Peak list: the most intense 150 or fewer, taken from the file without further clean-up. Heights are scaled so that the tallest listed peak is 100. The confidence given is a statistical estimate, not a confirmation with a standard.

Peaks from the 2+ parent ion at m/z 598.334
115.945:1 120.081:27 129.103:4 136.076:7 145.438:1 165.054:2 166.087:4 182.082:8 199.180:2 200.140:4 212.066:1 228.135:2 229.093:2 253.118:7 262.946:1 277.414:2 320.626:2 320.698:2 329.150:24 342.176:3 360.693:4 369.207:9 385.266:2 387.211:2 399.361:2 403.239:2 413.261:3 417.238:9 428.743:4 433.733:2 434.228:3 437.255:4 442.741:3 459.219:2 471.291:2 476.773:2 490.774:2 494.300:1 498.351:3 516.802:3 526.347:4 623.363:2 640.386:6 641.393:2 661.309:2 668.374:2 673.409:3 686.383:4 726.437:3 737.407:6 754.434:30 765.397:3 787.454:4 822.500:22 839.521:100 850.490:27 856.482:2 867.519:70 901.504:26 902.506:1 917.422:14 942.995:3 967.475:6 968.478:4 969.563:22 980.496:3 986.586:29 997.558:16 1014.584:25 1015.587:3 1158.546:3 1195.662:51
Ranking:
1) RKQINNIFY, probability 0.99
Modifications: none | Elemental formula: C55H86N16O14 | Bonds covered: 6 of 8
Annotated peaks: 120.081 is imm F; 136.076 is imm Y; 182.082 is y1+; 200.140 is IN-CO internal; 228.135 is IN internal; 229.093 is NN internal; 320.698 is b5++; 329.150 is y2+; 342.176 is INN internal; 369.207 is b6-NH3++; 385.266 is a3+; 413.261 is b3+; 498.351 is a4+; 526.347 is b4+; 623.363 is b5-NH3+; 640.386 is b5+; 641.393 is b5+ 13C; 726.437 is a6+; 737.407 is b6-NH3+; 754.434 is b6+; 839.521 is a7+; 850.490 is b7-NH3+; 867.519 is b7+; 986.586 is a8+; 997.558 is b8-NH3+; 1014.584 is b8+; 1015.587 is b8+ 13C; 1195.662 is parent+

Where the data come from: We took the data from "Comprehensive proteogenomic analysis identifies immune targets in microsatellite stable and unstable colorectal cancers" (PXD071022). This sample is of Homo sapiens origin. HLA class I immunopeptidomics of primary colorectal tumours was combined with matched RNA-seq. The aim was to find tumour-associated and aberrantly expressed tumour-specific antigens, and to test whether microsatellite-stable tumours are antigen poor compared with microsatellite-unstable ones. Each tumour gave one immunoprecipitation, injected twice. Frozen tumour tissue was homogenised and lysed in CHAPS. MHC I complexes were immunoprecipitated with W6/32, eluted with acid and peptides desalted on C18 stage tips. Runs used a nanoLC Aurora 25 cm C18 column with a 106 min gradient on an Orbitrap Ascend in DDA mode. The analysis was done without digesting the sample with a protease. Tandem mass spectra were obtained on Orbitrap Ascend.